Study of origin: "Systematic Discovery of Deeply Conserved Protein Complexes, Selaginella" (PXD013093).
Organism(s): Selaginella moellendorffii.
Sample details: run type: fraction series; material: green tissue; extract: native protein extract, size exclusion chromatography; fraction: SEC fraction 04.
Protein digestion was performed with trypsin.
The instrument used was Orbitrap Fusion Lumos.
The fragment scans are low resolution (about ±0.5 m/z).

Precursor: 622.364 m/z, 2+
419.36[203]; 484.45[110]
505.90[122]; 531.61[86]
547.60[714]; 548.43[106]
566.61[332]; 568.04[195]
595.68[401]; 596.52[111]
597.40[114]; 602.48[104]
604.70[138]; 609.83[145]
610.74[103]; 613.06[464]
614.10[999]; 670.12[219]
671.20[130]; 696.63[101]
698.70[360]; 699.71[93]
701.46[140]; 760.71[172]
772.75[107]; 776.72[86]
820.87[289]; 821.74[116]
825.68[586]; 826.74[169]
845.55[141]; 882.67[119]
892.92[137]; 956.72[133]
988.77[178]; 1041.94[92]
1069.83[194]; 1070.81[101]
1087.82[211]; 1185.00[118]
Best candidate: RVVEIVEMLR - 99%
PTMs: none
Monoisotopic mass: 1242.7118 Da
Cleavages seen: 8 of 9
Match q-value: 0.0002
Observed mass: 1242.713 Da
Residues whose order the peaks leave open: V3-E4
Labelled peaks:
y3+ +MLR: 419.36
y4+ +E: 548.43
y6+ +IV: 760.71
y8+ +VE: 988.77
y9+ +V: 1087.82
b4+: 484.45
b5+ +I: 597.40
b6+ +V: 696.63
b7+ +E: 825.68
b8+ +M: 956.72
b9+ +L: 1069.83
parent-H2O++: 613.06
b7+ M+1: 826.74